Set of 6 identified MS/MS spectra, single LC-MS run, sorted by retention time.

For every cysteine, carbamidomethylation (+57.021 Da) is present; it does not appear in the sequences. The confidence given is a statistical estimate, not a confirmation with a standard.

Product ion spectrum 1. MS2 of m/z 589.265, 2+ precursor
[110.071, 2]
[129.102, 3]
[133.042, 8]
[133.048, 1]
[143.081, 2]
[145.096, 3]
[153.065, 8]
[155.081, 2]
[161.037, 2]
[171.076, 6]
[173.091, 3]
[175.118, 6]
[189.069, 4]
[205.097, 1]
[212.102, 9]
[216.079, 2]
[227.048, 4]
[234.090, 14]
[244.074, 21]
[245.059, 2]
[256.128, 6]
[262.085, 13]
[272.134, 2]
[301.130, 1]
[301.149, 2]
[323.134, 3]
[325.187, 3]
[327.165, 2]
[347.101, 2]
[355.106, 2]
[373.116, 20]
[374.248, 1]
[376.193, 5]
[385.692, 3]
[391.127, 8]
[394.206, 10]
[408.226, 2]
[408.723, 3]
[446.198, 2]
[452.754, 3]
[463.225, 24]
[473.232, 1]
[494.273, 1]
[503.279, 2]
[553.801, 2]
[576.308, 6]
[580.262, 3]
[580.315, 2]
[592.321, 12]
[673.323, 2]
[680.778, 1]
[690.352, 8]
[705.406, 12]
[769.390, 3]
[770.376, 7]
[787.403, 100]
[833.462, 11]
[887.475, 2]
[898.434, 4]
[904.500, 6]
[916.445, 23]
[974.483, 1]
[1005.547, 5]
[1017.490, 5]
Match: CTEPNISSNR
How sure: 99%
Next best: nothing close
Explained peaks: 133.042 is a1; 175.118 is y1; 212.102 is int(PN); 234.090 is a2; 244.074 is b2-H2O; 262.085 is b2; 272.134 is y2-NH3; 325.187 is int(PNI); 373.116 is b3-H2O; 376.193 is y3; 385.692 is y7-NH3 2+; 391.127 is b3; 394.206 is y7 2+; 446.198 is y4-NH3; 463.225 is y4; 576.308 is y5; 580.262 is p-H2O 2+; 673.323 is y6-NH3; 690.352 is y6; 769.390 is y7-H2O; 770.376 is y7-NH3; 787.403 is y7; 898.434 is y8-H2O; 916.445 is y8; 1017.490 is y9
Another precursor seems to contribute: ATTAQISMAKR (2+), giving 173.091 is b2; 374.248 is y3; 473.232 is b5; 592.321 is y5; 705.406 is y6; 833.462 is y7; 904.500 is y8; 1005.547 is y9

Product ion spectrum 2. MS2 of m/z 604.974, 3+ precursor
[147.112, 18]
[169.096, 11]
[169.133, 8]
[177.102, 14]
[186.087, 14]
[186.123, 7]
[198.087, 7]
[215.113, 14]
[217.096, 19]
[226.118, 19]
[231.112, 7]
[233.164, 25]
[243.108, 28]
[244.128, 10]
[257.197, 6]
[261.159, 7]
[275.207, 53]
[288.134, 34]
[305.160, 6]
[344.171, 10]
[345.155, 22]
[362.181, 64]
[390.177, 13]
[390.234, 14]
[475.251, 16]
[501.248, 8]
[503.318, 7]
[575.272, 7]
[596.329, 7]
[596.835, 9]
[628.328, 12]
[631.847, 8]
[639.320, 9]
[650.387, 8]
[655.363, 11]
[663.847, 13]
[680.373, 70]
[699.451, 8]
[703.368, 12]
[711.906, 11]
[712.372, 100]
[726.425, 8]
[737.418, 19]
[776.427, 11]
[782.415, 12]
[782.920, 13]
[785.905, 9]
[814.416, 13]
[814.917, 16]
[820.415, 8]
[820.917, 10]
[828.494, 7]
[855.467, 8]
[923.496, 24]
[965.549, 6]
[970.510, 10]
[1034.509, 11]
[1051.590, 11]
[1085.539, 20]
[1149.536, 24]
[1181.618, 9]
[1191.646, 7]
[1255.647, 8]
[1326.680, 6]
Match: GGAGFPAGM[Oxidation]KWSFIDKK
How sure: 99%
Next best: nothing close
Explained peaks: 147.112 is y1; 186.087 is b3; 215.113 is a4; 226.118 is int(PAG); 243.108 is b4; 257.197 is y2-H2O; 275.207 is y2; 362.181 is a5; 390.177 is b5; 390.234 is y3; 501.248 is int(PAGM[Oxidation]K); 503.318 is y4; 596.329 is y10-CH4SO 2+; 596.835 is y10-CH4SO 2+ isotope; 628.328 is y10 2+; 631.847 is y11-CH4SO 2+; 650.387 is y5; 663.847 is y11 2+; 680.373 is y12-CH4SO 2+; 703.368 is y12-H2O 2+; 712.372 is y12 2+; 737.418 is y6; 782.415 is y14-CH4SO 2+; 782.920 is y14-CH4SO 2+ isotope; 785.905 is y13 2+; 814.416 is y14 2+; 814.917 is y14 2+ isotope; 923.496 is y7; 1051.590 is y8; 1191.646 is y10-CH4SO; 1255.647 is y10; 1326.680 is y11
Another precursor seems to contribute: FIELKSEHEQVILAR (3+), giving 261.159 is b2; 699.451 is y6; 828.494 is y7; 965.549 is y8; 1181.618 is y10

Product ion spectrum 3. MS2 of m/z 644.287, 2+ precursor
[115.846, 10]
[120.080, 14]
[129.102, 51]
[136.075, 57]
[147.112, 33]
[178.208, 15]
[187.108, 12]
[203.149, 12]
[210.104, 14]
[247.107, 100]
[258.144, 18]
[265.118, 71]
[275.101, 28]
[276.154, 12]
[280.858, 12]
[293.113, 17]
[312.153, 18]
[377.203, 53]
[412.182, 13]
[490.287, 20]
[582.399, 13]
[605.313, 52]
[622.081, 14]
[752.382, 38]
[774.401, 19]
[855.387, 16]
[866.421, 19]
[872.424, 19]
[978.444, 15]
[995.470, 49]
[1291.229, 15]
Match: EYENFDITEK
How sure: 99%
Next best: nothing close
Explained peaks: 120.080 is Imm-F; 129.102 is y1-H2O; 136.075 is Imm-Y; 147.112 is y1; 258.144 is y2-H2O; 265.118 is a2; 275.101 is b2-H2O; 276.154 is y2; 293.113 is b2; 377.203 is y3; 490.287 is y4; 605.313 is y5; 752.382 is y6; 866.421 is y7; 978.444 is y8-NH3; 995.470 is y8

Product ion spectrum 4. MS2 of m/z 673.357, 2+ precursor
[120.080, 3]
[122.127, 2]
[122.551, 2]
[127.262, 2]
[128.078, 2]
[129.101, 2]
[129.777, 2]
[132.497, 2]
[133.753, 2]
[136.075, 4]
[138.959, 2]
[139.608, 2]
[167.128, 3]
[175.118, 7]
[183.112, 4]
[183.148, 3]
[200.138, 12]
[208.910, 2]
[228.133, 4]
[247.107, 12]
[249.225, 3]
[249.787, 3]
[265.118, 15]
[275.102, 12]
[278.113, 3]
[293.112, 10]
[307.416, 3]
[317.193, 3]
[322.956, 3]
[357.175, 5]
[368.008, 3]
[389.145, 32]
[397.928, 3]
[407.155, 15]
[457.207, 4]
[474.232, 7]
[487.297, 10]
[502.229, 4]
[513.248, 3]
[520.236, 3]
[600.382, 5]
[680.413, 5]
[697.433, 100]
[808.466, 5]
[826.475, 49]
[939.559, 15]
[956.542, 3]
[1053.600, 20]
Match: EYNIEPIGLAAR
How sure: 99%
Next best: nothing close
Explained peaks: 136.075 is Imm-Y; 175.118 is y1; 200.138 is int(NI-CO); 228.133 is int(NI); 265.118 is a2; 275.102 is b2-H2O; 278.113 is int(YN); 293.112 is b2; 317.193 is y3; 357.175 is int(NIE); 389.145 is b3-H2O; 407.155 is b3; 487.297 is y5; 502.229 is b4-H2O; 520.236 is b4; 600.382 is y6; 680.413 is y7-NH3; 697.433 is y7; 808.466 is y8-H2O; 826.475 is y8; 939.559 is y9; 1053.600 is y10

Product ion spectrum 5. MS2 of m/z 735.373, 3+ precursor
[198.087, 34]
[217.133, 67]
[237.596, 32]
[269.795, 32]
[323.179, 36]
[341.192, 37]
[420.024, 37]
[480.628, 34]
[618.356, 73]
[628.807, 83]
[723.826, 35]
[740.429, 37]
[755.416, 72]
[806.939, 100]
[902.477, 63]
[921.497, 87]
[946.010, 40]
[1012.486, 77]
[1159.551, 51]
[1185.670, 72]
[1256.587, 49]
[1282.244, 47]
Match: ASGM[Oxidation]TQDQLAGILFHSLRDK
How sure: 90%
Next best: nothing close
Explained peaks: 198.087 is b3-H2O; 618.356 is y5; 740.429 is y13-H2O 2+; 755.416 is y6; 806.939 is y14 2+; 902.477 is y7; 921.497 is y16 2+; 1185.670 is y10

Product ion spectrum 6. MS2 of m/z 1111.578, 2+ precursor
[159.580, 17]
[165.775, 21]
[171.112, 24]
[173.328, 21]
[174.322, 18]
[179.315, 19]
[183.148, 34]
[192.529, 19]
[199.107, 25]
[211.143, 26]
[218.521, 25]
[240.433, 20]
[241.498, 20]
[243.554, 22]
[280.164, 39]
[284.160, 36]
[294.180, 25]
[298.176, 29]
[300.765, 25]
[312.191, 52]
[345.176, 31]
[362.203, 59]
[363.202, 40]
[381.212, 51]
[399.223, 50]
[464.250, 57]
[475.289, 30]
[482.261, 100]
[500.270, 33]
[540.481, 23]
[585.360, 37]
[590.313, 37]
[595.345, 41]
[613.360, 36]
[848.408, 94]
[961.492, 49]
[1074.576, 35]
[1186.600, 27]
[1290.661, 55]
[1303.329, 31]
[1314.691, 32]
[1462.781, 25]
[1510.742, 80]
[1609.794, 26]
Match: TPLSTIVGYSELLGNSDINTK
How sure: 99%
Next best: nothing close
Explained peaks: 171.112 is a2; 183.148 is int(PL-CO); 199.107 is b2; 211.143 is int(PL); 280.164 is int(PLS-H2O); 294.180 is b3-H2O; 298.176 is int(PLS); 312.191 is b3; 345.176 is y3-NH3; 362.203 is y3; 381.212 is b4-H2O; 399.223 is b4; 475.289 is y4; 482.261 is b5-H2O; 500.270 is b5; 585.360 is a6; 590.313 is y5; 595.345 is b6-H2O; 613.360 is b6; 848.408 is y8; 961.492 is y9; 1074.576 is y10; 1186.600 is y11-NH3; 1290.661 is y12; 1510.742 is y14; 1609.794 is y15

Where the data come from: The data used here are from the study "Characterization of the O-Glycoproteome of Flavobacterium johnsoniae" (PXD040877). Derived from Flavobacterium johnsoniae UW101. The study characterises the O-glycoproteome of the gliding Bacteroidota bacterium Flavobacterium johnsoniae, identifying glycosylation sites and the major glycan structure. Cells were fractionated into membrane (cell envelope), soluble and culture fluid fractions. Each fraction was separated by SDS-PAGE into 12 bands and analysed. Proteins were proteolysed with trypsin. Source instrument: Orbitrap Fusion Lumos.